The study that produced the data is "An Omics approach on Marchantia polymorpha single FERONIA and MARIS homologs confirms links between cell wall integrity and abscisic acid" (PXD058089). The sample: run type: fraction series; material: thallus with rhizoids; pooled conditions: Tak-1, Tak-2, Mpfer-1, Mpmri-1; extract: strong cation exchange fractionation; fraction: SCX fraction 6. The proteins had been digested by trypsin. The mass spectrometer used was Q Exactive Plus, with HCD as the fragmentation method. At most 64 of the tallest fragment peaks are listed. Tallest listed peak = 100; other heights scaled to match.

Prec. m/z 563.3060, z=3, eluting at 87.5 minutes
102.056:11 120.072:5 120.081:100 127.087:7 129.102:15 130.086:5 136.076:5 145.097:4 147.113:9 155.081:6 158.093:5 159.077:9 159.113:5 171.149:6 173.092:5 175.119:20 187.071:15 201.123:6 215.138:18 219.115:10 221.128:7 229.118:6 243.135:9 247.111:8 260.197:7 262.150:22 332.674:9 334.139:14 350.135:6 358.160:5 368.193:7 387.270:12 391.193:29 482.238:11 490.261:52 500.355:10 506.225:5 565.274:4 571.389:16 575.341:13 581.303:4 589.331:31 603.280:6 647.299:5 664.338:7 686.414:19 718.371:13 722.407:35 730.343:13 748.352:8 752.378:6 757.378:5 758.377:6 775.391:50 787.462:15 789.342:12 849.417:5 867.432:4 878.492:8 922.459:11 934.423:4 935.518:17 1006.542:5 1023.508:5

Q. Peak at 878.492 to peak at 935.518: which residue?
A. Observed difference: 57.026. Matching residue: glycine (G). Residue mass: 57.021.

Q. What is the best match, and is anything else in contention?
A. GPGAGAAVTAGGVFSDILK
Reliability: firm

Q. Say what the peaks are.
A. immonium F (120.081), a2 (127.087), y1-H2O (129.102), y1-NH3 (130.086), y1 (147.113), b2 (155.081), y2 (260.197), internal-FSD (350.135), b7 (482.238), y5 (575.341), b8 (581.303), b9-H2O (664.338), y6 (722.407), b12-H2O (849.417), b12 (867.432), y8 (878.492), y9 (935.518)

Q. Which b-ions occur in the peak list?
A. b2, b7, b8 and b12.

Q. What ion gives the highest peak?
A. For m/z 120.081, the assignment is immonium F: the immonium ion of phenylalanine.

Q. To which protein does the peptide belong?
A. Homoserine dehydrogenase (Mp_6g10010, A0AAF6BQF7), residues 341 to 359; the same sequence is also encoded elsewhere (other genes: 1).